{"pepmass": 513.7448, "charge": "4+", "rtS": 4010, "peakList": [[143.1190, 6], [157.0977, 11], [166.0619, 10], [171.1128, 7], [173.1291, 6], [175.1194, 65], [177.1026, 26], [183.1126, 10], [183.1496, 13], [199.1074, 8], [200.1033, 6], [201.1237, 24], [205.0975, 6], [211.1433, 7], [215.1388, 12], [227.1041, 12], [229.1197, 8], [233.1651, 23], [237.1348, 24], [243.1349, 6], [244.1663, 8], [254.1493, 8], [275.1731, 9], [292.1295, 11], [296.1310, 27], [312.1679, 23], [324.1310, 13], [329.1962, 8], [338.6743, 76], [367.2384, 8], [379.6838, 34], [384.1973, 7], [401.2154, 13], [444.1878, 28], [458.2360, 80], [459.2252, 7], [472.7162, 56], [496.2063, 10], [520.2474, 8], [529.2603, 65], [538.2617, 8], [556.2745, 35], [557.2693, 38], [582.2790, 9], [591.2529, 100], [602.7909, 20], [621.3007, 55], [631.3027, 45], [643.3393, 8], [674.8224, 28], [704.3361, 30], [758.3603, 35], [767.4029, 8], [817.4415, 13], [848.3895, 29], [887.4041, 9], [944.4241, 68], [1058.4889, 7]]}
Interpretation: FGRDDLSGFIGEHYGPER
Confidence: 99%
Not ruled out: none in contention
PTMs: none
Cleavages seen: 13 of 17
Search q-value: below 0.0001
Source protein: Peptidase M16 domain protein (Pden_4314, A1BA34)
Stretches of unproven order: F1-G2, R3-D5, P16-E17
Labelled peaks:
ion	m/z
int. IG-CO	143.12
int. IG	171.11
int. LS-CO	173.13
y1	175.12
a2	177.10
int. LS-H2O	183.11
int. PE-CO	199.11
int. LS	201.12
b2	205.10
int. PE	227.10
int. DL	229.12
int. SGF	292.13
b5^2	296.13
int. GEH	324.13
y6^2	379.68
y3	401.22
int. GRDD	444.19
y4	458.24
y8^2	472.72
y9-H2O^2	520.25
y9^2	529.26
b5	591.25
y10^2	602.79
y5	621.30
y11^2	631.30
y12^2	674.82
b6	704.34
y6	758.36
b8	848.39
y7	887.40
y8	944.42

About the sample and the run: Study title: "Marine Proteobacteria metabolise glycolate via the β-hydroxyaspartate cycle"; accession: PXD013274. The sample derives from Paracoccus denitrificans PD1222. Protease: trypsin. The mass spectrometer used for acquisition was Q Exactive.